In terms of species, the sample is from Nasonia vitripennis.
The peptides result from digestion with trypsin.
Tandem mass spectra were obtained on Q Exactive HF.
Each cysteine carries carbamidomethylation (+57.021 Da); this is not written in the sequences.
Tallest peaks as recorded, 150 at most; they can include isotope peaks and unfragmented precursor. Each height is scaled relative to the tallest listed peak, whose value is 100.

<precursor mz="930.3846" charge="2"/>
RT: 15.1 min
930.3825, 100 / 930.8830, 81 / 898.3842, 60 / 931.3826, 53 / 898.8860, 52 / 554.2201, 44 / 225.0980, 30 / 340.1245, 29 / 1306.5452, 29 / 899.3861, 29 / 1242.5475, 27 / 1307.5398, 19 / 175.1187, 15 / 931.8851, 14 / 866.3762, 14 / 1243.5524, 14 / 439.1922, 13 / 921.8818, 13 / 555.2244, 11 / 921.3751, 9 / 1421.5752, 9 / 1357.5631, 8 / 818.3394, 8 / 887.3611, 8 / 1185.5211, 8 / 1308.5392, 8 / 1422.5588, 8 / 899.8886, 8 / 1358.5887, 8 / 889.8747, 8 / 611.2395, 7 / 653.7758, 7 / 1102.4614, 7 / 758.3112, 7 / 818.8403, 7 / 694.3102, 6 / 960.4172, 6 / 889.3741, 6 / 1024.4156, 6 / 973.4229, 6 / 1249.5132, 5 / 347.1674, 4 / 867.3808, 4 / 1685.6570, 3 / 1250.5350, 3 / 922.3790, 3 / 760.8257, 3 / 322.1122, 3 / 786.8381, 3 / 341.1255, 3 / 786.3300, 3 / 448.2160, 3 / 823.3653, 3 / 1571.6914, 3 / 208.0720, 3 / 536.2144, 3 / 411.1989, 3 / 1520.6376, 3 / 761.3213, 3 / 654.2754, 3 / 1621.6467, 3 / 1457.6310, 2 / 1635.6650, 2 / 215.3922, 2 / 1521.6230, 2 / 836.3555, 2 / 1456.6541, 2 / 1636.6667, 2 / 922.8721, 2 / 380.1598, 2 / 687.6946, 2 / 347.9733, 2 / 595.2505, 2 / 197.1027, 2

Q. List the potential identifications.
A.
#1 SHDVDGPQHEYM(+15.99)TGDR, probability 99%

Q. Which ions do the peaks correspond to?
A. 175.1187: y1 | 197.1027: a2 | 225.0980: b2 | 322.1122: b3-H2O | 340.1245: b3 | 341.1255: b3 13C | 347.1674: y3 | 411.1989: a4 | 439.1922: b4 | 448.2160: y4 | 536.2144: b5-H2O | 554.2201: b5 | 555.2244: b5 13C | 595.2505: y5 | 611.2395: b6 | 653.7758: y11++ | 654.2754: y11++ 13C | 694.3102: y6-CH4SO | 758.3112: y6 | 760.8257: y13++ | 761.3213: y13++ 13C | 818.3394: y14++ | 818.8403: y14++ 13C | 836.3555: b8 | 887.3611: y7 | 898.3842: parent-CH4SO++ | 898.8860: parent-CH4SO++ 13C | 899.3861: parent-CH4SO++ 13C2 | 899.8886: parent-CH4SO++ 13C3 | 921.3751: parent-H2O++ | 921.8818: parent-NH3++ | 922.3790: parent-NH3++ 13C | 930.3825: parent++ | 930.8830: parent++ 13C | 931.3826: parent++ 13C2 | 931.8851: parent++ 13C3 | 960.4172: y8-CH4SO | 973.4229: b9 | 1024.4156: y8 | 1102.4614: b10 | 1185.5211: y10-CH4SO | 1242.5475: y11-CH4SO | 1243.5524: y11-CH4SO 13C | 1249.5132: y10 | 1306.5452: y11 | 1307.5398: y11 13C | 1308.5392: y11 13C2 | 1421.5752: y12 | 1456.6541: y13-CH4SO | 1520.6376: y13 | 1621.6467: b15-CH4SO | 1635.6650: y14 | 1636.6667: y14 13C | 1685.6570: b15

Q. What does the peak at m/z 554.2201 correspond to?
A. m/z 554.2201 is b5: the first 5 residues (SHDVD), charge 1+.

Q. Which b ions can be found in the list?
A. b2, b3, b4, b5, b6, b8, b9, b10 and b15.

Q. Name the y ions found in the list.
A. y1, y3, y4, y5, y6, y7, y8, y10, y11, y12, y13 and y14.